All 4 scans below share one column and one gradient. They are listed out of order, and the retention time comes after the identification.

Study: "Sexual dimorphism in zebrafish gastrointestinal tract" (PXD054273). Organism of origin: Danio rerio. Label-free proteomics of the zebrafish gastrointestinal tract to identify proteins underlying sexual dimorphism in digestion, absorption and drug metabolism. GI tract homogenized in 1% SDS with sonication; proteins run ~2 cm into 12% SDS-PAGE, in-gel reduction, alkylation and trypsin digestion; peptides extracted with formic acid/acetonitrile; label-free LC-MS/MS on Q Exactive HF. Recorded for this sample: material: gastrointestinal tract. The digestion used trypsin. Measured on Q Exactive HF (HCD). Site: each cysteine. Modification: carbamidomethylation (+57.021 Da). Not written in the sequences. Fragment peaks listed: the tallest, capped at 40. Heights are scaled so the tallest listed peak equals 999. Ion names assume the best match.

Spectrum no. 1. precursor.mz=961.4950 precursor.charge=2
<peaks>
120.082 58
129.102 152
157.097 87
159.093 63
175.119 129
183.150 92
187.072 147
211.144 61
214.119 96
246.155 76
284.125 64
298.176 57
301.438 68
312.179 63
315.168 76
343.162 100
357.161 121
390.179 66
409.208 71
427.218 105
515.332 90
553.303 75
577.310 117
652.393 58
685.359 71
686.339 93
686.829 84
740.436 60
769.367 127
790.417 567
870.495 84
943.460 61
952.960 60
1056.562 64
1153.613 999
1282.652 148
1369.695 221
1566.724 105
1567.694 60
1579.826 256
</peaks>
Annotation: 175.119 (y(1)+), 246.155 (y(2)+), 515.332 (y(5)+), 652.393 (y(6)+), 870.495 (y(8)+), 1056.562 (y(10)+), 1153.613 (y(11)+), 577.310 (y(11)++), 1282.652 (y(12)+), 1369.695 (y(13)+), 1579.826 (y(15)+), 790.417 (y(15)++), 157.097 (b(2)+), 214.119 (b(3)+), 343.162 (b(4)+), 553.303 (b(6)+), 769.367 (b(8)+), 129.102 (a(2)+), 315.168 (a(4)+), 183.150 (internal PL-CO), 187.072 (internal GE), 211.144 (internal PL), 284.125 (internal GEP), 298.176 (internal PLS), 427.218 (internal EPLS), 120.082 (imm F)
Best match: GVGEPLSEPGEFAHGLVAR
Certainty: confident
RT (min): 60.7

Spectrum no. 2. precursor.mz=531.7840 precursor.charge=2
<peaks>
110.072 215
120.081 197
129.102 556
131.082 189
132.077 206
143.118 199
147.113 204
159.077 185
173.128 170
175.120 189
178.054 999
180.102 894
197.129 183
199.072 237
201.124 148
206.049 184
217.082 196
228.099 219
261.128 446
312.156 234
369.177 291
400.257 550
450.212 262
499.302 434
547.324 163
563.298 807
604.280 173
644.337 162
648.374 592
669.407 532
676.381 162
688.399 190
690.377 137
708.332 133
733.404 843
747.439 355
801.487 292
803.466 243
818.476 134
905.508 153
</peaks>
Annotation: 175.120 (y(1)+), 450.212 (y(3)+), 563.298 (y(4)+), 676.381 (y(5)+), 733.404 (y(6)+), 217.082 (b(2)+), 499.302 (y(4)-CH4SO+), 669.407 (y(6)-CH4SO+), 199.072 (b(2)-H2O+), 312.156 (b(3)-H2O+), 369.177 (b(4)-H2O+)
Best match: ESIGILM(ox)QR
Certainty: confident
RT (min): 31.7

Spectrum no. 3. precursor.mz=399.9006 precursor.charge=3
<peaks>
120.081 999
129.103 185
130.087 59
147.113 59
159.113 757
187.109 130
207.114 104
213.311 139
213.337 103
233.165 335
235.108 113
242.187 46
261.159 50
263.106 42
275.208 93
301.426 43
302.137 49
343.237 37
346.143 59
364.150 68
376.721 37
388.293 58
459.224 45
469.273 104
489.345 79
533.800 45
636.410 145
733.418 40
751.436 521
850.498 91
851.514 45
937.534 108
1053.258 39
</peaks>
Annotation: 147.113 (y(1)+), 275.208 (y(2)+), 388.293 (y(3)+), 489.345 (y(4)+), 636.410 (y(5)+), 751.436 (y(6)+), 850.498 (y(7)+), 937.534 (y(8)+), 469.273 (y(8)++), 261.159 (b(2)+), 129.103 (y(1)-H2O+), 130.087 (y(1)-NH3+), 733.418 (y(6)-H2O+), 533.800 (y(9)-H2O++), 233.165 (a(2)+), 159.113 (internal SV-CO), 187.109 (internal SV), 207.114 (internal FS-CO), 235.108 (internal FS), 242.187 (internal LK), 302.137 (internal SVD), 346.143 (internal DFT-H2O), 364.150 (internal DFT), 120.081 (imm F)
Best match: LFSVDFTLKK
Certainty: confident
RT (min): 59.8

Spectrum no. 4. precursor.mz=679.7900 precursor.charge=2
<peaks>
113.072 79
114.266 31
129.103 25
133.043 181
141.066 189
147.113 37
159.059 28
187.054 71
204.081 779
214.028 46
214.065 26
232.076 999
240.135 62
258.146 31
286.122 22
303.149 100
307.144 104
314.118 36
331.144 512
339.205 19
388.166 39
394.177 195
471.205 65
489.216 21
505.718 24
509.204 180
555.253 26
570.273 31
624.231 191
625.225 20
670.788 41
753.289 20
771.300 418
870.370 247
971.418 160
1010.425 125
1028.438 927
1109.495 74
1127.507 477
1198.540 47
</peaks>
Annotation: 147.113 (y(1)+), 307.144 (y(2)+), 394.177 (y(3)+), 509.204 (y(4)+), 624.231 (y(5)+), 771.300 (y(6)+), 870.370 (y(7)+), 971.418 (y(8)+), 1028.438 (y(9)+), 1127.507 (y(10)+), 1198.540 (y(11)+), 232.076 (b(2)+), 331.144 (b(3)+), 388.166 (b(4)+), 489.216 (b(5)+), 129.103 (y(1)-H2O+), 753.289 (y(6)-H2O+), 1010.425 (y(9)-H2O+), 505.718 (y(9)-H2O++), 1109.495 (y(10)-H2O+), 555.253 (y(10)-H2O++), 214.065 (b(2)-H2O+), 471.205 (b(5)-H2O+), 570.273 (b(6)-H2O+), 133.043 (a(1)+), 204.081 (a(2)+), 303.149 (a(3)+), 670.788 (precursor-H2O++), 240.135 (internal VGT-H2O), 258.146 (internal VGT)
Best match: CAVGTVFDDSCK
Certainty: confident
RT (min): 30.3